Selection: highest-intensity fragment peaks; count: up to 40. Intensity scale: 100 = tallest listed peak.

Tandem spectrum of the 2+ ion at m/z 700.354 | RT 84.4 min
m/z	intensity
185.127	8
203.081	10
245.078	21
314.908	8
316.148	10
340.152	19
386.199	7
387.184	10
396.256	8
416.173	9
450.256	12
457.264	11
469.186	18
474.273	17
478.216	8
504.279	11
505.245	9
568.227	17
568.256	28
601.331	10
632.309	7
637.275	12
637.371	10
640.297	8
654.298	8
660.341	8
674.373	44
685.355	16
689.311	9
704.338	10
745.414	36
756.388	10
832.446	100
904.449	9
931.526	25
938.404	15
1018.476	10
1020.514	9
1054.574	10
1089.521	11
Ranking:
* [-17.0265]-QLDEVSASIDALR 0.99
Mods: cyclisation to pyroglutamate on the N-terminus; Chemical formula: C59H98N16O23; Theoretical neutral mass: 1398.6991 Da; Explained intensity: 55%; Bond coverage: 6 of 12; Precursor neutral mass: 1398.693 Da
Interpreted peaks: 185.13 (int(AL)); 316.15 (int(EVS)); 340.15 (b3+); 387.18 (int(EVSA)); 457.26 (y9-H2O++); 469.19 (b4+); 474.27 (y4+); 568.26 (b5+); 637.28 (b6-H2O+); 674.37 (y6+); 745.41 (y7+); 832.45 (y8+); 931.53 (y9+)

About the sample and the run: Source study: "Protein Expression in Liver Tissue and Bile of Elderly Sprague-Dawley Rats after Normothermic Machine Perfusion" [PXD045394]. Material from Rattus norvegicus was analysed. Conditions of this sample: strain: Sprague-Dawley; material: liver tissue. Digestion: trypsin. The peptides were measured on impact II.